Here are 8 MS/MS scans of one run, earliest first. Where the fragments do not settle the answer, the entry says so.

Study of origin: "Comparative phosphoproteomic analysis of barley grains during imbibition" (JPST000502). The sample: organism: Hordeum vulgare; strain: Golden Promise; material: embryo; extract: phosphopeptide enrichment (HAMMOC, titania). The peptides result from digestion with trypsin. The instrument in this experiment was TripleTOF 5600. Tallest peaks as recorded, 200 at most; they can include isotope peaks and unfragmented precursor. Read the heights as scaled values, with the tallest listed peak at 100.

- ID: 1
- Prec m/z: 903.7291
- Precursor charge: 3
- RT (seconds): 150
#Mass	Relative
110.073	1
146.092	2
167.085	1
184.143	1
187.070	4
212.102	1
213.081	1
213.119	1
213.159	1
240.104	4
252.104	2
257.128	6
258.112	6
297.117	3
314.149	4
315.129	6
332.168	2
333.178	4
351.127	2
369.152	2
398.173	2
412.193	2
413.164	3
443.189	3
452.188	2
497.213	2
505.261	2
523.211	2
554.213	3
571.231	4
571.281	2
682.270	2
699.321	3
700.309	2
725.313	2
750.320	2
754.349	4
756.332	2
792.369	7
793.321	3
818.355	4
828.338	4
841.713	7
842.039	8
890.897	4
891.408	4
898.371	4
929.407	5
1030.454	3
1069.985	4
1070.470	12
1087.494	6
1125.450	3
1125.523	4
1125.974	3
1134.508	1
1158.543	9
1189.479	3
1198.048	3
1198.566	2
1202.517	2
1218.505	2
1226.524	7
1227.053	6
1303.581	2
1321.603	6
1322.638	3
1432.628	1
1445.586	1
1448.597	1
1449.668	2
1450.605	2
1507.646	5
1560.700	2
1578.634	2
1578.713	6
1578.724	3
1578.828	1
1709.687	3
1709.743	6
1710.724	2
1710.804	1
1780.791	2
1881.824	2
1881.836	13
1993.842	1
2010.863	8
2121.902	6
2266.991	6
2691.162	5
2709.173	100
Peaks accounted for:
y3 333.178
y5 505.261
y8 792.369
y11 1087.494
y12 1158.543
y13 1321.603
y15 1507.646
y15++ 754.349
y16 1578.713
y17 1709.743
y18 1780.791
y18++ 890.897
y19 1881.824
y20 2010.863
y21++ 1069.985
y22 2266.991
y23++ 1198.048
y24++ 1226.524
y25+++ 841.713
b2 187.070
b3 258.112
b4 315.129
b5 443.189
b8 828.338
b9 929.407
b12 1202.517
y11-NH3 1070.470
y13-H2O 1303.581
y14-H2O 1432.628
y16-H2O 1560.700
y20-NH3 1993.842
y21-NH3 2121.902
b4-H2O 297.117
b6-NH3 554.213
b7-NH3 682.270
precursor 2709.173
int(GQQ) 314.149
imm H 110.073
Likeliest peptide: DAAGQQQQ(deam)TAMAGEYAGTHGTEATGEK (prob. 0.65) or DAAGQQQ(deam)QTAMAGEYAGTHGTEATGEK (prob. 0.25) or DAAGQQ(deam)QQTAMAGEYAGTHGTEATGEK (prob. 0.10)
The fragments leave the site open.

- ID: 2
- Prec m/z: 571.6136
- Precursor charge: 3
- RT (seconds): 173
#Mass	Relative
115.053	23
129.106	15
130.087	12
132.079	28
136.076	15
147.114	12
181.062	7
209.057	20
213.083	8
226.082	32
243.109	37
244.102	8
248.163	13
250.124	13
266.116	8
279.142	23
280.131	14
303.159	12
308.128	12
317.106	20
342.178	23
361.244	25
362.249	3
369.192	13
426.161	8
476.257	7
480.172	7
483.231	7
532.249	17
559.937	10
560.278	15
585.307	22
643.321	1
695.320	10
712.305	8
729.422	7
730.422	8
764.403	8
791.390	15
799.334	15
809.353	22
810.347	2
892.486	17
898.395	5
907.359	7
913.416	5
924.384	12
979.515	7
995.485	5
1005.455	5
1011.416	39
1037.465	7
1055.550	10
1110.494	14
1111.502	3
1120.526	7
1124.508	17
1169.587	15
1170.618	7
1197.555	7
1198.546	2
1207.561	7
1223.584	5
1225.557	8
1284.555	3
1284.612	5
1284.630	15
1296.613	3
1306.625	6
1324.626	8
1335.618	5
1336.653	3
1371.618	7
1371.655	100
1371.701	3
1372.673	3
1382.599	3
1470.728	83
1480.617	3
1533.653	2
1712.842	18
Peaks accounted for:
y1 147.114
y2 248.163
y3 361.244
y6 729.422
y7 892.486
y8 1055.550
y9 1169.587
y9++ 585.307
y10 1284.630
y11 1371.655
y12 1470.728
b2 243.109
b3 342.178
y1-NH3 130.087
y13-NH3++ 791.390
b2-NH3 226.082
int(RPD) 369.192
int(SDNY) 480.172
int(YRPD) 532.249
imm Y 136.076
y3 13C 362.249
Likeliest peptide: NQVSDNYYRPDLTK (prob. 0.99)
Matched intensity: 46%

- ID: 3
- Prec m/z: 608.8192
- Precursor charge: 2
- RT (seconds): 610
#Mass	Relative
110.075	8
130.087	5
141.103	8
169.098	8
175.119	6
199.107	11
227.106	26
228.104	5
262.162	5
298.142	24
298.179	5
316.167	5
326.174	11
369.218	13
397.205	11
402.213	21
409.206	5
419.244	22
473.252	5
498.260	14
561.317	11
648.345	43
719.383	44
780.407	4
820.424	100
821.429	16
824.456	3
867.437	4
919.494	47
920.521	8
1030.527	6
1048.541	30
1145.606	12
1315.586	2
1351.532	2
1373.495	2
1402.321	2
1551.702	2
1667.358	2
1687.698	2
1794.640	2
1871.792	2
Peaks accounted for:
y7 820.424
y8 919.494
y9 1048.541
b2 169.098
b3 298.142
b4 397.205
y1-NH3 130.087
y7-NH3++ 402.213
y9-H2O 1030.527
b8-H2O 867.437
a2 141.103
y7 13C 821.429
Likeliest peptide: PAEVQNFVQGK (prob. 0.50) or none of these (prob. 0.50)

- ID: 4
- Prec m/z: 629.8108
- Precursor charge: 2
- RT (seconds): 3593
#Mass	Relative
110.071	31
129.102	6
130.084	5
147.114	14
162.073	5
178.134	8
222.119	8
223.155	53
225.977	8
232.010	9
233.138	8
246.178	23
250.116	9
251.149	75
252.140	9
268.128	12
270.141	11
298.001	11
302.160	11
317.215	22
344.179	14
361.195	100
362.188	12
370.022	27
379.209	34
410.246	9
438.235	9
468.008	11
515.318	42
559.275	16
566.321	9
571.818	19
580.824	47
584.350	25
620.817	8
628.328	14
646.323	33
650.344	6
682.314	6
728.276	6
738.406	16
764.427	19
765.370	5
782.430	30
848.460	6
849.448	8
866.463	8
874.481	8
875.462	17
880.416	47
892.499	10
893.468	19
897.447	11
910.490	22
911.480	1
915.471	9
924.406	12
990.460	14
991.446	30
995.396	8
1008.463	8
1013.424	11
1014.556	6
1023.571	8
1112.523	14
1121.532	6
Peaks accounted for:
y1 147.114
y2 246.178
y3 317.215
y5 515.318
y6 682.314
y8 880.416
y9 1008.463
b2 251.149
b3 379.209
b9 1013.424
b10 1112.523
y1-H2O 129.102
y1-NH3 130.084
y6-H3PO4 584.350
y8-H3PO4 782.430
y9-H3PO4 910.490
y9-H2O 990.460
y9-NH3 991.446
y10-H3PO4 1023.571
b2-H2O 233.138
b3-H2O 361.195
b3-NH3 362.188
b6-H3PO4 646.323
b8-H2O 924.406
b9-H3PO4 915.471
b10-H3PO4 1014.556
a2 223.155
precursor-H3PO4++ 580.824
precursor-H2O++ 620.817
imm H 110.071
Likeliest peptide: HLQPTS(ph)PTAVK (prob. 0.98)
Matched intensity: 66%

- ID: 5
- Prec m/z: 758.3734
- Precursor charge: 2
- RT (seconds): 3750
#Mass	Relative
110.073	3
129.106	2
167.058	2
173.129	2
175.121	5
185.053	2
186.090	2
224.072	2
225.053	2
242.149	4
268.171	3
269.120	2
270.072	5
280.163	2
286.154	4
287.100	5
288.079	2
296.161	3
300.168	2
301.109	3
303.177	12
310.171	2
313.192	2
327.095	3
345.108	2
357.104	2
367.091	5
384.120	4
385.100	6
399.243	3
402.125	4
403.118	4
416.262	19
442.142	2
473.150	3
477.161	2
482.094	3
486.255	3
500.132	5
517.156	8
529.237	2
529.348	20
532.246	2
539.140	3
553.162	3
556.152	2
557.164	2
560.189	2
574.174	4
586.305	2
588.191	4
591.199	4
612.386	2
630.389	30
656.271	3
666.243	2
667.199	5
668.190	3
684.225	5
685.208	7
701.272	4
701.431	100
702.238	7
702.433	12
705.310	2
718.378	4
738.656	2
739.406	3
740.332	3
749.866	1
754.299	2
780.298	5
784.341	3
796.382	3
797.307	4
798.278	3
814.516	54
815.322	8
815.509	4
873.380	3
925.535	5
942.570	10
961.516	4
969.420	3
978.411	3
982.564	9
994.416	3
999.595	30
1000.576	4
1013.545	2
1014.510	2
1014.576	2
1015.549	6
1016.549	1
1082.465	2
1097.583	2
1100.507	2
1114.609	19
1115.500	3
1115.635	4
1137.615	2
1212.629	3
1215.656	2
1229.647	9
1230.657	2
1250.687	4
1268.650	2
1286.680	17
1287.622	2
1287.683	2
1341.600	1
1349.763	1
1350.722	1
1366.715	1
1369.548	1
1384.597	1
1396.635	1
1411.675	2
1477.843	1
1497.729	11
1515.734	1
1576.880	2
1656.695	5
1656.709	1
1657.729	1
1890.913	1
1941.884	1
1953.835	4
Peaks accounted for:
y1 175.121
y2 303.177
y3 416.262
y4 529.348
y5 630.389
y6 701.431
y7 814.516
y8 942.570
y9 999.595
y10 1114.609
y11 1229.647
y12 1286.680
b3 287.100
b4 402.125
b5 517.156
b6 574.174
b7 702.238
b8 815.322
b11 1100.507
y2-NH3 286.154
y3-NH3 399.243
y5-H2O 612.386
y8-NH3 925.535
y9-NH3 982.564
y10-NH3 1097.583
y11-NH3 1212.629
y12-H2O 1268.650
b3-NH3 270.072
b4-H2O 384.120
b4-NH3 385.100
b5-NH3 500.132
b6-H2O 556.152
b7-H2O 684.225
b7-NH3 685.208
b8-H2O 797.307
b8-NH3 798.278
b11-H2O 1082.465
precursor-NH3++ 749.866
precursor 1515.734
int(QI) 242.149
y6 13C 702.433
y11 13C 1230.657
y12 13C 1287.683
Likeliest peptide: NN(deam)GDDGQIATLLQR (prob. 0.80) or N(deam)NGDDGQIATLLQR (prob. 0.20)
The fragments leave the site open.

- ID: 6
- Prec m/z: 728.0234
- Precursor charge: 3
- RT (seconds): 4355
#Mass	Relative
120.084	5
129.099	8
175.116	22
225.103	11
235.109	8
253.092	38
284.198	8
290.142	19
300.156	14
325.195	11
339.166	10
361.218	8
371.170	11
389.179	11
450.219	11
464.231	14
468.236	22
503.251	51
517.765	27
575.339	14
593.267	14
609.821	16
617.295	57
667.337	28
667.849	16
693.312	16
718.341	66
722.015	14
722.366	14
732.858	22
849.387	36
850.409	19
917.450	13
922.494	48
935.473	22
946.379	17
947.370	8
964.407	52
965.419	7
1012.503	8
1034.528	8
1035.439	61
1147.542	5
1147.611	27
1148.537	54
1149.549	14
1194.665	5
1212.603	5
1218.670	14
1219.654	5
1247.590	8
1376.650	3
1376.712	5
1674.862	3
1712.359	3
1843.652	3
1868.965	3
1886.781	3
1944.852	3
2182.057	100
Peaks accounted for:
y1 175.116
y2 290.142
y5 503.251
y6 617.295
y7 718.341
y8 849.387
y9 964.407
y10 1035.439
y11 1148.537
y12 1247.590
y13 1376.650
b2 253.092
b8 935.473
b8++ 468.236
b9 1034.528
b9++ 517.765
b10 1147.611
b11 1218.670
b11++ 609.821
b12++ 667.337
b13++ 732.858
y9-NH3 947.370
b4-H2O 464.231
b8-H2O 917.450
a2 225.103
precursor-H2O+++ 722.015
y9 13C 965.419
y11 13C 1149.549
Likeliest peptide: DHTKPVQQ(deam)VLADMTNGGVDR (prob. 0.60) or DHTKPVQ(deam)QVLADMTNGGVDR (prob. 0.35)
The fragments leave the site open.

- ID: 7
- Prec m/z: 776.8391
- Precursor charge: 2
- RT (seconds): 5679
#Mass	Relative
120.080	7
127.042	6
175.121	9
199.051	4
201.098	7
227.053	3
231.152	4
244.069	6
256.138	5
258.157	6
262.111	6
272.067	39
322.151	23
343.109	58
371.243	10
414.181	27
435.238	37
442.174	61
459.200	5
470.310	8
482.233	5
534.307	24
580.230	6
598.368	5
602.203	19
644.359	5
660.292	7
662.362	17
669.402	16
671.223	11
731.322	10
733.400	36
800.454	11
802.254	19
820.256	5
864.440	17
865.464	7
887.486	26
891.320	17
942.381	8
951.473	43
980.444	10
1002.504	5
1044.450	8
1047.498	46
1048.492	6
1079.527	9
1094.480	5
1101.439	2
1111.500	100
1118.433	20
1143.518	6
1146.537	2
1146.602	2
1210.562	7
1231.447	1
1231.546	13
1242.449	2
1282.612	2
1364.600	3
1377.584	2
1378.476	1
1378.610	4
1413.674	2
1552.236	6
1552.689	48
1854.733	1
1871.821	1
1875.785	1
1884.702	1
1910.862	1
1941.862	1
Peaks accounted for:
y1 175.121
y2 322.151
y3 435.238
y4 534.307
y5 662.362
y6 733.400
y7 864.440
y8 951.473
y9 1111.500
y10 1210.562
b2 272.067
b3 343.109
b4 442.174
b5 602.203
b8 891.320
b10 1118.433
b11 1231.546
y2-CH4SO 258.157
y4-CH4SO 470.310
y5-CH4SO 598.368
y6-CH4SO 669.402
y9-CH4SO 1047.498
y9-NH3 1094.480
b6-H2O 671.223
b7-H2O 802.254
a4 414.181
y9-CH4SO 13C 1048.492
Likeliest peptide: C(cam)Q(-nh3)AVC(cam)SMAQVIM(ox)R (prob. 0.75) or none of these (prob. 0.25)

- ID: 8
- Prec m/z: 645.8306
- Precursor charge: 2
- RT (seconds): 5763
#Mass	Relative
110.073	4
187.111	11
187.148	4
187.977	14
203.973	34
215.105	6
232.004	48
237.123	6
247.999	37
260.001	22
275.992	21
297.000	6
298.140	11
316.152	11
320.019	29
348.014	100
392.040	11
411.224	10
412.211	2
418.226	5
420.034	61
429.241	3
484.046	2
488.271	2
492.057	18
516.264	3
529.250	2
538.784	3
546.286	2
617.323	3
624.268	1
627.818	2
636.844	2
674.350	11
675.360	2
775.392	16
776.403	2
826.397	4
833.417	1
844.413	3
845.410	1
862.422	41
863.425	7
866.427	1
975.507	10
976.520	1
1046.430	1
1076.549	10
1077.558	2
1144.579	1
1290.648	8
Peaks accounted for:
y4 418.226
y5 546.286
y7 674.350
y8 775.392
y9 862.422
y10 975.507
y11 1076.549
y11++ 538.784
b2 215.105
b3 316.152
b4 429.241
b5 516.264
b6 617.323
y5-NH3 529.250
y9-H2O 844.413
b3-H2O 298.140
b4-H2O 411.224
a2 187.111
a5 488.271
precursor 1290.648
y8 13C 776.403
y9-H2O 13C 845.410
y9 13C 863.425
y11 13C 1077.558
Likeliest peptide: DVTLSTGAQAAQ(deam)K (prob. 0.95)
Matched intensity: 30%